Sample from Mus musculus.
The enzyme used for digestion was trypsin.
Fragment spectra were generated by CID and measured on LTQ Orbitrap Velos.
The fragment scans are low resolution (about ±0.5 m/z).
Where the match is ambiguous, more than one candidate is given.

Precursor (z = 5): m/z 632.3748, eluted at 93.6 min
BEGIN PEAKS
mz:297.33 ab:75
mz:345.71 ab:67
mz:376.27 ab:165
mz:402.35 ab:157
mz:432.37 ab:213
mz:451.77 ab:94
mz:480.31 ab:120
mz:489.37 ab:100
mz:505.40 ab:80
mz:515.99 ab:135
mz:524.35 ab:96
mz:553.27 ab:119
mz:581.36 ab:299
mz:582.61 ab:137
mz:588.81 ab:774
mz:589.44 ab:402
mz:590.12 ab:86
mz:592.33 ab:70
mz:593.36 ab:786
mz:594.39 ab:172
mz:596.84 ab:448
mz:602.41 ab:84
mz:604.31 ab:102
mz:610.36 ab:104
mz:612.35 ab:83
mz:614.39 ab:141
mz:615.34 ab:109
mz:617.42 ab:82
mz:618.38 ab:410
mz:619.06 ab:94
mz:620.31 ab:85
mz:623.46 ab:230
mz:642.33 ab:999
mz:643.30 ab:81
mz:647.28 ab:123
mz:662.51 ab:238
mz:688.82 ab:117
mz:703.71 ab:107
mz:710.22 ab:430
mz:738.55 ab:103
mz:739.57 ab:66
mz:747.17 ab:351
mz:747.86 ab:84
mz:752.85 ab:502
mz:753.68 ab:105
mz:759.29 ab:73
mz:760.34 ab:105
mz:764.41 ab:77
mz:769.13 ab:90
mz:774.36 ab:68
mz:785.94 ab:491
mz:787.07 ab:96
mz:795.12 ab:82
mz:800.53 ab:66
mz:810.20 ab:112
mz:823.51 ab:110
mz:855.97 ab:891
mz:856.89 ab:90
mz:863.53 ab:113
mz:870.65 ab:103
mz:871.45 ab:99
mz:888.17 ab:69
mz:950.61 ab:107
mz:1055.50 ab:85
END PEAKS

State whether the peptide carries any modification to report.
Yes. To report: a TMT 6/10/11-plex tag on the N-terminus, N-ethylmaleimide on C8 and a TMT 6/10/11-plex tag on K17.

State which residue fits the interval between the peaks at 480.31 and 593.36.
The gap is 113.05, which matches leucine or isoleucine (L/I), residue mass 113.08.

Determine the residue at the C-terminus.
The residue is arginine (R).

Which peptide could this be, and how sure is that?
(+229.16)-HLLPLVQC(+125.05)PTLIVHGEK(+229.16)DPLVPR
Posterior probability: 99%

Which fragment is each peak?
b(3)++ 297.33
b(4)++ 345.71
b(5)++ 402.35
b(6)++ 451.77
b(2) 480.31
b(7)++ 515.99
y(5) 581.36
y(8)++ 592.33
b(3) 593.36
b(3) isotope 594.39
y(16)+++ 710.22
y(11)++ 738.55
y(17)+++ 752.85
b(11)++ or y(18)+++ 785.94
y(12)++ 795.12
y(20)+++ 855.97
y(15)++ 950.61

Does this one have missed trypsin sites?
The enzyme failed to cut after K17, giving a count of 1.

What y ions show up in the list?
y5, y8, y11, y12, y15, y16, y17 and y20.

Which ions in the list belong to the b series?
b2, b3, b4, b5, b6 and b7.

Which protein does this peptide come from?
Serine hydrolase BPHL (Bphl, Q8R164), residues 227 to 249.